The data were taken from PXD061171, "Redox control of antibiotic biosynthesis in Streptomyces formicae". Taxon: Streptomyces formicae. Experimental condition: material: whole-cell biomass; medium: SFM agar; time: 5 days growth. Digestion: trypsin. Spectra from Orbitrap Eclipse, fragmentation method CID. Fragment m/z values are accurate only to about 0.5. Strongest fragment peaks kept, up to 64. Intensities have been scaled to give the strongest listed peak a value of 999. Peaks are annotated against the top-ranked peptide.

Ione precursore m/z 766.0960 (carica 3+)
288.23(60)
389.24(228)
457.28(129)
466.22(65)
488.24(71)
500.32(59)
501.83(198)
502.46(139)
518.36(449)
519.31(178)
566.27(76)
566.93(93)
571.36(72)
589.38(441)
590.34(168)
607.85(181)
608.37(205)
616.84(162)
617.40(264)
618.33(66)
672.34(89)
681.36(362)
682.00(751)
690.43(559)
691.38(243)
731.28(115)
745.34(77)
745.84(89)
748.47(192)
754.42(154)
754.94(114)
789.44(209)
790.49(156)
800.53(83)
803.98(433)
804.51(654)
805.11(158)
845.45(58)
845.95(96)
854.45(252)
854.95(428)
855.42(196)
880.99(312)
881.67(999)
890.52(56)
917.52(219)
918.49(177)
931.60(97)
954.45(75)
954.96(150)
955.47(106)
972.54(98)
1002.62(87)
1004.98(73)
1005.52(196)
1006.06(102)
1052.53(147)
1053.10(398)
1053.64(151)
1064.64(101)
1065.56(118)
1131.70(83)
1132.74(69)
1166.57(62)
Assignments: {"y2": 288.23, "y3": 389.24, "y4": 518.36, "y5": 589.38, "y6": 690.43, "y7": 789.44, "y8": 917.52, "y9": 1064.64, "b6": 931.60, "b7": 1002.62, "b8": 1131.70, "b9^2": 616.84, "b11^2": 754.42, "b12^2": 803.98, "b13^2": 854.95, "b15^2": 954.45, "b16^2": 1005.52, "y4-H2O": 500.32, "y5-H2O": 571.36, "y6-H2O": 672.34, "b5-H2O": 800.53, "b9-H2O^2": 607.85, "b10-H2O^2": 681.36, "b11-H2O^2": 745.34, "b13-H2O^2": 845.45, "y5 isotope": 590.34, "y6 isotope": 691.38, "b8 isotope": 1132.74}
Candidate peptides:
  [TMTpro]-VDVLSLAETFQVTAETIR - firm, 99%
Formula: C96[13C]7H171N23[15N]2O33; Monoisotopic mass: 2295.2647 Da; Precursor mass error: +0.7 ppm; Share of listed intensity explained: 43%; Backbone bonds with an ion: 11 of 17; Residues whose order the peaks leave open: V1-L6, I17-R18